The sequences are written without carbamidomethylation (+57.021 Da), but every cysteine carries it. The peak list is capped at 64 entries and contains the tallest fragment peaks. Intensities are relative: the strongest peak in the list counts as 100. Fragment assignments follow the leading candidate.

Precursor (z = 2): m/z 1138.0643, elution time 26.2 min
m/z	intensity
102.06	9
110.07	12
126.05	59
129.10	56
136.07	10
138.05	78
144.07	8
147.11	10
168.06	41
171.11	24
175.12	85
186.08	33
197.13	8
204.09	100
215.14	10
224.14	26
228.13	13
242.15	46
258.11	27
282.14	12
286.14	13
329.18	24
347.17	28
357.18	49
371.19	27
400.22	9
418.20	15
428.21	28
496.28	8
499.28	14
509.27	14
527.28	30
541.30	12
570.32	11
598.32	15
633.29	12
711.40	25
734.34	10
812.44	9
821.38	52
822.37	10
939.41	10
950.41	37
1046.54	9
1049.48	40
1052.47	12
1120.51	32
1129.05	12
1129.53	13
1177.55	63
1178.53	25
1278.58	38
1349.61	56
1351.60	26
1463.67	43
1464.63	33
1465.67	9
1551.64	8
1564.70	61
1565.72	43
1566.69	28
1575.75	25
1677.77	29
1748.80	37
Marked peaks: y1 +R 175.12, y3 +GD 347.17, y4 +A 418.20, y6 +SQ 633.29, y7 +T 734.34, y8 +S 821.38, y9 +E 950.41, y10 +V 1049.48, y11 +A 1120.51, y12 +G 1177.55, y13 +T 1278.58, y14 +A 1349.61, y15 +N 1463.67, y16 +T 1564.70, b1 +(+42.01)-K 171.11, b2 +A 242.15, b3 +E 371.19, b4 +G 428.21, b5 +V 527.28, b6 +A 598.32, b7 +L 711.40, b8 +T 812.44, b2-H2O 224.14, b5-H2O 509.27, a4 400.22, a5 499.28, a6 570.32, p-H2O++ 1129.05, p-NH3++ 1129.53, int LT-H2O 197.13, int LT 215.14, int GVA 228.13, int AEG 258.11, int EGV 286.14, int LTN 329.18, int AEGV 357.18, imm(E) 102.06
Call: (+42.01)-KAEGVALTNATGAVESTSQAGDR (near certain, 99%)
Calculated monoisotopic mass: 2274.1088 Da | Share of listed intensity explained: 58% | Bonds covered: 20 of 22 | Protein match: Protein kinase C and casein kinase substrate in neurons protein 1 (PACSIN1, Q9BY11) | Organism: Homo sapiens | Precursor neutral mass: 2274.114 Da

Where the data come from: Derived from Homo sapiens. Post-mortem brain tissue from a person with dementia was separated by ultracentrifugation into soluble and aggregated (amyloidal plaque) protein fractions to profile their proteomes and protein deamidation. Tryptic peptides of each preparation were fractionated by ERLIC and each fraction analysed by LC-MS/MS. Recorded for this sample: run type: fraction series; material: post-mortem brain tissue; clinical group: dementia; fraction: ERLIC fraction 12. Proteins were cut into peptides with trypsin. Fragmentation used: HCD.